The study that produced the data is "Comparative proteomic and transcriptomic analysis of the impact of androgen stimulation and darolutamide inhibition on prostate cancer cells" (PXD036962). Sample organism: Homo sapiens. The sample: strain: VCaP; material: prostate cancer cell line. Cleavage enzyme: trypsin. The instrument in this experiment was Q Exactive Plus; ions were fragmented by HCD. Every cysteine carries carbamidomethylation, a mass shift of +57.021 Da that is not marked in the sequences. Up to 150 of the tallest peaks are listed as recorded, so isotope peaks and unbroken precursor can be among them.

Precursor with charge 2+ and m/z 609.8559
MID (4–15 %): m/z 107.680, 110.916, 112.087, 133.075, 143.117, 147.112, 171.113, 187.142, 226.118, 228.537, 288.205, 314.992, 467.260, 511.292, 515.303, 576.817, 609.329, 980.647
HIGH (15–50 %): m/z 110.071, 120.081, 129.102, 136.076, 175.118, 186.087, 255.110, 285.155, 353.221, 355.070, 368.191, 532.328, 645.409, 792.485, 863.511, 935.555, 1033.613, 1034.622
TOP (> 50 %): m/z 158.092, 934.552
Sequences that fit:
1) NAVAAFLLMLR - almost certain
Mods: none
Formula: C56H95N15O13S
Mass error: +1.5 ppm
Bonds covered: 8 of 10
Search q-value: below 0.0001
Protein match: Neurobeachin-like protein 2 (NBEAL2, Q6ZNJ1)
Location: 948-958
Taxon: Homo sapiens
Neutral mass: 1217.697 Da
Ions assigned: 934.55 y8, 158.09 a2, 186.09 b2, 120.08 imm(F), 863.51 y7, 1033.61 y9, 285.16 b3, 935.56 y8 M+1, 175.12 y1, 1034.62 y9 M+1, 645.41 y5, 532.33 y4, 792.49 y6, 288.21 y2, 515.30 y4-NH3, 143.12 internal-AV-CO, 171.11 internal-AV, 112.09 imm(R-NH3)